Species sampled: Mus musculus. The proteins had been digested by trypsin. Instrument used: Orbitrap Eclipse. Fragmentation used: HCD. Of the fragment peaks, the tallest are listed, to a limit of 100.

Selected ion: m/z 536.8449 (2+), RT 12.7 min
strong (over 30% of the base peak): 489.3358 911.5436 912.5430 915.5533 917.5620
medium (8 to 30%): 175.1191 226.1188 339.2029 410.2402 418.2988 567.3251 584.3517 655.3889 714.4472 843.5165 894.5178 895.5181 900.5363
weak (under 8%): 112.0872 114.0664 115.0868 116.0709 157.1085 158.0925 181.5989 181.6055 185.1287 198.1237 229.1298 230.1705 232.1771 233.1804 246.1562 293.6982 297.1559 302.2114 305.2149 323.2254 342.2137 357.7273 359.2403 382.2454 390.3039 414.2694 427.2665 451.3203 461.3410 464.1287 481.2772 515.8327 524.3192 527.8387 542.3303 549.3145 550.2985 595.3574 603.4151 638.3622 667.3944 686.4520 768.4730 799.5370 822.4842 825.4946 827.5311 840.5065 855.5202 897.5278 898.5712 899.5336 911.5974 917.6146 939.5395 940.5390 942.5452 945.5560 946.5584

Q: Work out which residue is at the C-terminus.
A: Arginine [R].

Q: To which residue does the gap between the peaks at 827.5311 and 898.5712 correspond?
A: Difference 71.0401, in line with alanine (A) (residue mass 71.0371).

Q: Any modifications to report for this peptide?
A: Yes. What should be reported: a TMTpro tag on the N-terminus.

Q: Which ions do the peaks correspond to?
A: 175.1191: y1 +R | 246.1562: y2 +A | 359.2403: y3 +L | 584.3517: y5 +PQ | 655.3889: y6 +A | 418.2988: b1 +(+304.21)-L | 489.3358: b2 +A | 714.4472: b4 +PQ | 827.5311: b5 +L | 898.5712: b6 +A | 157.1085: y1-H2O | 158.0925: y1-NH3 | 229.1298: y2-NH3 | 342.2137: y3-NH3 | 567.3251: y5-NH3 | 638.3622: y6-NH3 | 390.3039: a1 | 461.3410: a2 | 686.4520: a4 | 799.5370: a5 | 527.8387: parent-H2O++ | 297.1559: int APQ | 339.2029: int PQL | 410.2402: int APQL | 112.0872: imm(R-NH3) | 305.2149: whole tag

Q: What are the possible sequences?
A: (+304.21)-LAPQLAR
Match confidence: 98%
Alternative assignments: none close

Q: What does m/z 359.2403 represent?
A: m/z: 359.2403 | Ion: y3 | Description: the last 3 residues (LAR), charge 1+

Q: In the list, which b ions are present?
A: b1, b2, b4, b5 and b6.